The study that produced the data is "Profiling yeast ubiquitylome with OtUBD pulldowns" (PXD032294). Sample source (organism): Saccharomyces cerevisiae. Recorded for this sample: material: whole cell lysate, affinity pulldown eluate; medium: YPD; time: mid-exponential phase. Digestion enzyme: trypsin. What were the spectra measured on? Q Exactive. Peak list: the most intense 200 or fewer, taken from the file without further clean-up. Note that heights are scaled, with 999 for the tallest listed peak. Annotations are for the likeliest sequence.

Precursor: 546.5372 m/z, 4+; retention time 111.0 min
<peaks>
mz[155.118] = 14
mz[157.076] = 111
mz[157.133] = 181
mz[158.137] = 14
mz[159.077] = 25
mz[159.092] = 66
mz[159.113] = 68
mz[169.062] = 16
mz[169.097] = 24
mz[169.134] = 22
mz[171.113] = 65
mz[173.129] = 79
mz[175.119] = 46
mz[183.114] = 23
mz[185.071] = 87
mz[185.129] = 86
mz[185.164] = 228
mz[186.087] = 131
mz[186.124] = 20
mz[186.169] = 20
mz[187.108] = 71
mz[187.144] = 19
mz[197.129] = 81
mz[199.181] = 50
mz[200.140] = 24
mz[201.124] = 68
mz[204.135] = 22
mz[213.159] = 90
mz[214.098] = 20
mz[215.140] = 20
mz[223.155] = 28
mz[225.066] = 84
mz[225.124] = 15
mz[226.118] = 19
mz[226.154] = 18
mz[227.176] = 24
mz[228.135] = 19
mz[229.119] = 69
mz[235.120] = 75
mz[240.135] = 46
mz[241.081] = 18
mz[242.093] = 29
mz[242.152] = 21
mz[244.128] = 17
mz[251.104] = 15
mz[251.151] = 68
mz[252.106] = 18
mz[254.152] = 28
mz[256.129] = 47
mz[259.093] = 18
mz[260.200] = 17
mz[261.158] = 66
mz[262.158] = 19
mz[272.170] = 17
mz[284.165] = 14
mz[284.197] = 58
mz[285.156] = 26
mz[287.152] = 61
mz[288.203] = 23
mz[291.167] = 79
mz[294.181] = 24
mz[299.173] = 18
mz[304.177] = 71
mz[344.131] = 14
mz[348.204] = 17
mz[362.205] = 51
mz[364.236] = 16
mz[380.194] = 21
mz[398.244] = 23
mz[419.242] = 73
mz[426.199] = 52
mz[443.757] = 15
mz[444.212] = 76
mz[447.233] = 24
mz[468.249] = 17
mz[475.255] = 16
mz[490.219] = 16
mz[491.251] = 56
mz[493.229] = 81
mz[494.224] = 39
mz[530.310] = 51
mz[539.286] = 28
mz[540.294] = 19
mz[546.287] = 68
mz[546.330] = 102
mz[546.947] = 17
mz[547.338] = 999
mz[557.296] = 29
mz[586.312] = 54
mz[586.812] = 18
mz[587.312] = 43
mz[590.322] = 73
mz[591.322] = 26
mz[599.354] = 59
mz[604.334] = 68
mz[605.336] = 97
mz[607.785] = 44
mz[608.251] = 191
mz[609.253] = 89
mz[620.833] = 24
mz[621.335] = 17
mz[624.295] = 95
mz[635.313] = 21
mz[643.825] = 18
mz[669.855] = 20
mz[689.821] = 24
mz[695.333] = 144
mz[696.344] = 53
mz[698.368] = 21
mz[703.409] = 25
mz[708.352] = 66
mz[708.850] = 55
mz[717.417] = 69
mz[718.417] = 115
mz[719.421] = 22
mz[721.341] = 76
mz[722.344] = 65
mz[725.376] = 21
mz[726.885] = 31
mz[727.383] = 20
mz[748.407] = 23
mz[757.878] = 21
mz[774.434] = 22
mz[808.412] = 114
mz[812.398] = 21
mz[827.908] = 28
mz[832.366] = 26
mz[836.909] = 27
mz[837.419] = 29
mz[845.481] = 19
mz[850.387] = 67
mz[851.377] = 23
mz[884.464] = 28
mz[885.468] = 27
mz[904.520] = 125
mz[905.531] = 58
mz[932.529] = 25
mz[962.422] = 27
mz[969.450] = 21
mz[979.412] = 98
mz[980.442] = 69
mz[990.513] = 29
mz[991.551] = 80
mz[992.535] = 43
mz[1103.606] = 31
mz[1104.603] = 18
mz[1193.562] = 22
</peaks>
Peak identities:
m/z 185.164: a2
m/z 808.412: y13²⁺
m/z 213.159: b2
m/z 159.092: immonium W
m/z 708.352: y11²⁺
m/z 261.158: y2
m/z 284.197: b3
m/z 708.850: y11²⁺ isotope
m/z 586.312: y9²⁺
m/z 884.464: y7
m/z 827.908: y14-H2O²⁺
m/z 836.909: y14²⁺
m/z 885.468: y7 isotope
m/z 447.233: y3
m/z 398.244: b4
m/z 757.878: y12²⁺
m/z 635.313: y10-NH3²⁺
m/z 186.169: a2 isotope
m/z 262.158: y2 isotope
m/z 643.825: y10²⁺
m/z 586.812: y9²⁺ isotope
m/z 244.128: y2-NH3
Likeliest peptide: IVANLGTVEDMRPPKDWNK 0.99
Calculated monoisotopic mass: 2182.1205 Da | Bond coverage: 12 of 18 | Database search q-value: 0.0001 | Protein: Diphosphoinositol polyphosphate phosphohydrolase DDP1 (DDP1, Q99321) | Protein's organism: Saccharomyces cerevisiae | Order taken from the database: I1-V2, M11-R12, P13-D16, N18-K19